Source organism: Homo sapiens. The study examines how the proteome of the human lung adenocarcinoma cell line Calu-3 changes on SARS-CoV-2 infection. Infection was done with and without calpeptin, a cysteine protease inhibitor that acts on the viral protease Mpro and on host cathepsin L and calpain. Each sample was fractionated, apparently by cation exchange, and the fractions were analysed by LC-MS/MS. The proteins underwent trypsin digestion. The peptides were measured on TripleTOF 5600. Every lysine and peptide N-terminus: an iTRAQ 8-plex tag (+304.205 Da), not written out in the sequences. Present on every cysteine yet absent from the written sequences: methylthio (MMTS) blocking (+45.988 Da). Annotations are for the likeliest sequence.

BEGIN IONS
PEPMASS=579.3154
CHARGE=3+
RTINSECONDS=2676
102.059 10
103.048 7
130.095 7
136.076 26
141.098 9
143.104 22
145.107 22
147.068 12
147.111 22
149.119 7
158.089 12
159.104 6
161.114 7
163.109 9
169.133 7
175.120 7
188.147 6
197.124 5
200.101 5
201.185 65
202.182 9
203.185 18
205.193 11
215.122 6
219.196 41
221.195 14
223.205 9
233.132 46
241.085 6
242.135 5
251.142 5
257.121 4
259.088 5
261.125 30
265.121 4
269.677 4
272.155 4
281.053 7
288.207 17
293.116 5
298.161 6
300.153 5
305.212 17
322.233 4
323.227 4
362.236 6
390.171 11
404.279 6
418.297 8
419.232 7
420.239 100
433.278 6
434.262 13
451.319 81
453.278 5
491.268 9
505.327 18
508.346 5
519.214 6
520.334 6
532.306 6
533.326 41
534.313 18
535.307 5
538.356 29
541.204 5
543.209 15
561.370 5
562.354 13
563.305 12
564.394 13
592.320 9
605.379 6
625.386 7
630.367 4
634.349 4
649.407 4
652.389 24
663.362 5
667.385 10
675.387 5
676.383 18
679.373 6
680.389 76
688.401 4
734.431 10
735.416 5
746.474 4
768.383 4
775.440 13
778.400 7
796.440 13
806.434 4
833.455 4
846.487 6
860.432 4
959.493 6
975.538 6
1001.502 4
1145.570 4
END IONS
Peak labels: 451.319 [y1] | 538.356 [y2] | 269.677 [y2^2] | 667.385 [y3] | 796.440 [y4] | 959.493 [y5] | 420.239 [b1] | 533.326 [b2] | 680.389 [b3] | 520.334 [y2-H2O] | 505.327 [a2] | 652.389 [a3] | 136.076 [Imm-Y] | 305.212 [cleaved tag]
Candidate: DLFPYEESK - 0.99
Modifications: only the fixed ones
Molecular formula: C66[13C]14H122N16[15N]2O24
Calculated monoisotopic mass: 1734.9290 Da
Precursor mass error: -2.6 ppm
Intensity explained: 35%
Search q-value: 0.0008
Source protein: Hepatoma-derived growth factor (HDGF, P51858)
Residues: 62-70
Taxon: Homo sapiens
Measured neutral mass: 1734.924 Da